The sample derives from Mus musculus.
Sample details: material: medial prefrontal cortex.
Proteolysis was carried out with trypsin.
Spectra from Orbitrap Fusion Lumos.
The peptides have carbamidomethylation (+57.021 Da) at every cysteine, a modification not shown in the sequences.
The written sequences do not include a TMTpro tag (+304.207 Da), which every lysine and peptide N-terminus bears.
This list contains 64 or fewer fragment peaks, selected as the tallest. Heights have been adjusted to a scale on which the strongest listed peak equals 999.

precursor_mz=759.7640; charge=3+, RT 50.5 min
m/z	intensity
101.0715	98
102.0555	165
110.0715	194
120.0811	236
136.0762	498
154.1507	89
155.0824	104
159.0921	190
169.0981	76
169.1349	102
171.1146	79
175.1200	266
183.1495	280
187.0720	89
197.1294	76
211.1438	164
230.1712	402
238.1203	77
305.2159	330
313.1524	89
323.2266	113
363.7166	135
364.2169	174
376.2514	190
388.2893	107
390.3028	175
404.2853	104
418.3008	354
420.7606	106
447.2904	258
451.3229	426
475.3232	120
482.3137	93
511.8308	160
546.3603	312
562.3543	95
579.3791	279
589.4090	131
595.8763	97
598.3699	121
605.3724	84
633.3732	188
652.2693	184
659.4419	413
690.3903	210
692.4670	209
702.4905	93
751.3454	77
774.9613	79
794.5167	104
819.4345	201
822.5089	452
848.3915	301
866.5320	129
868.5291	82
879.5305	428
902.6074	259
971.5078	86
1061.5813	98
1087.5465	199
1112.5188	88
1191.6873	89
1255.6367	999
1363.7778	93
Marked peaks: [(175.1200, "y1"), (1087.5465, "y8"), (1255.6367, "y10"), (418.3008, "b1"), (475.3232, "b2"), (511.8308, "b4^2+"), (595.8763, "b6^2+"), (774.9613, "b9^2+"), (390.3028, "a1"), (120.0811, "Imm-F"), (136.0762, "Imm-Y"), (305.2159, "tag ion")]
Match: IGKDPAPFNLYMFR (90%)
Modifications: only the fixed ones
Theoretical neutral mass: 2276.2637 Da
Precursor error: +2.8 ppm
Explained intensity: 29%
Bonds covered: 6 of 13
Protein match: Teneurin-3 (Tenm3, Q9WTS6)
Residues: 2391-2404
Order taken from the database: K3-D4, P5-A6, P7-N9, L10-F13
Likely interfering peptide: LQLYGPTNIAPIIQK/3 at m/z 759.80, with y1 451.3229, b2 546.3603, y2 579.3791, b3 659.4419, y3 692.4670, b4 822.5089, b5 879.5305, y5 902.6074